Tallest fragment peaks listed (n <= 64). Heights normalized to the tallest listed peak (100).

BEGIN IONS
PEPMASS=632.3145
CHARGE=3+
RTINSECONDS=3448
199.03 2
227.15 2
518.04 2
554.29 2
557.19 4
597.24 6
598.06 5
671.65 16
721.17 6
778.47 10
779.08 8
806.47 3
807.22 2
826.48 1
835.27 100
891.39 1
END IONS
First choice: LILDVFC(+57.02)GSQM(+15.99)H(+57.02)FVR, fair, 65%
Ions assigned:
  227.15 b2+
  518.04 y8++
  554.29 b5+
  557.19 y13+++
  597.24 y4-H2O+
  671.65 y10++
  721.17 y11++
  778.47 y12++
  835.27 y13++

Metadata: This one is from Homo sapiens. Sample conditions: genotype: G6PD site-specific acetyl-lysine K89; extract: in-gel trypsin digest of G6PD band. Proteins were subjected to digestion with trypsin. Instrument and fragmentation method: LTQ Orbitrap, CID. MS2 resolution: low (0.5 m/z tolerance).